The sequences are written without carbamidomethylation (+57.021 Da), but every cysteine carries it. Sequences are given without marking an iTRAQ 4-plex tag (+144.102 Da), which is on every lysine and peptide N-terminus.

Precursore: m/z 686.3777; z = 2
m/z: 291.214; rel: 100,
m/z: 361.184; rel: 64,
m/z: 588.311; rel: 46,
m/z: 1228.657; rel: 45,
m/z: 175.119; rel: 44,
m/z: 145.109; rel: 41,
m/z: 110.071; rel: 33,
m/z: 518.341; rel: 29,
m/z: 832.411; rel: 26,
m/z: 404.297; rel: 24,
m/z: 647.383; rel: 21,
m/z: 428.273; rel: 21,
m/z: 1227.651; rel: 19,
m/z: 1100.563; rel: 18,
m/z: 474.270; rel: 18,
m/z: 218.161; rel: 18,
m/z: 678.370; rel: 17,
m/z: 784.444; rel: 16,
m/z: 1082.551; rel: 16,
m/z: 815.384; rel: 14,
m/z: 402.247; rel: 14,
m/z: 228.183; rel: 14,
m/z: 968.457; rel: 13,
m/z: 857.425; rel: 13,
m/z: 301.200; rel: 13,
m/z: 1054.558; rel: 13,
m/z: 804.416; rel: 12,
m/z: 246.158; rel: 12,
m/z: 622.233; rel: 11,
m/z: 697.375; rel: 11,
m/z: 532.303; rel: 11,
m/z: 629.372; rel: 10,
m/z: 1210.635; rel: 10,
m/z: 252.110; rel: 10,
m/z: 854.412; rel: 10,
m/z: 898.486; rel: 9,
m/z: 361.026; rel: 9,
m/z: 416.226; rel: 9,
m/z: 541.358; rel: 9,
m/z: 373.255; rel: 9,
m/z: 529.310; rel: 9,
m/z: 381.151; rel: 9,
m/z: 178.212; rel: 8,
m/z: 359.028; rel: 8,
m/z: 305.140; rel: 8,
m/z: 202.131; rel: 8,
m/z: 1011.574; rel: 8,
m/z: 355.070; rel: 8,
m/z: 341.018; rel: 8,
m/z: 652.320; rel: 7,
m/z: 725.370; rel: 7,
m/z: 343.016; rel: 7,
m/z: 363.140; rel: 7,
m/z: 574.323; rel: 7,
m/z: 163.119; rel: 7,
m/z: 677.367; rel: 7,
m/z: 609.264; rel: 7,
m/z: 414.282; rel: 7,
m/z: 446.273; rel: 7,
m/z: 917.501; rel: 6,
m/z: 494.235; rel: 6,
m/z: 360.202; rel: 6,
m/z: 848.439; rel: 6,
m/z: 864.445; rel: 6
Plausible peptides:
#1 TDLNHENLK [0.99]
PTMs: only the fixed ones; Formula: C53[13C]6H98N16[15N]2O19; Monoisotopic mass: 1370.7398 Da; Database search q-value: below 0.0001; Protein's organism: Mus musculus; Precursor neutral mass: 1370.741 Da; Order taken from the database: none
Peak identities:
110.071 → immonium H
145.109 → cleaved tag
218.161 → a1
246.158 → b1
252.110 → int. NH
291.214 → y1
361.184 → b2
363.140 → int. NHE-H2O
381.151 → int. NHE
404.297 → y2
446.273 → a3
474.270 → b3
494.235 → int. LNHE
518.341 → y3
588.311 → b4
629.372 → y4-H2O
647.383 → y4
677.367 → parent-H2O^2+
697.375 → a5
725.370 → b5
784.444 → y5
854.412 → b6
898.486 → y6
968.457 → b7
1011.574 → y7

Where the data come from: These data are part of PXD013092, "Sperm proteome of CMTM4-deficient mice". The analysed material came from Mus musculus. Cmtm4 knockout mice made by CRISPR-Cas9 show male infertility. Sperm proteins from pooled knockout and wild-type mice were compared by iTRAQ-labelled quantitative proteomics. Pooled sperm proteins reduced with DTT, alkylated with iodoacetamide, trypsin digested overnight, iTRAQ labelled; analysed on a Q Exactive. Conditions of this sample: material: sperm; itraq mix: Cmtm4 knockout and wild type. The enzyme used for digestion was trypsin. For these measurements the instrument was Q Exactive.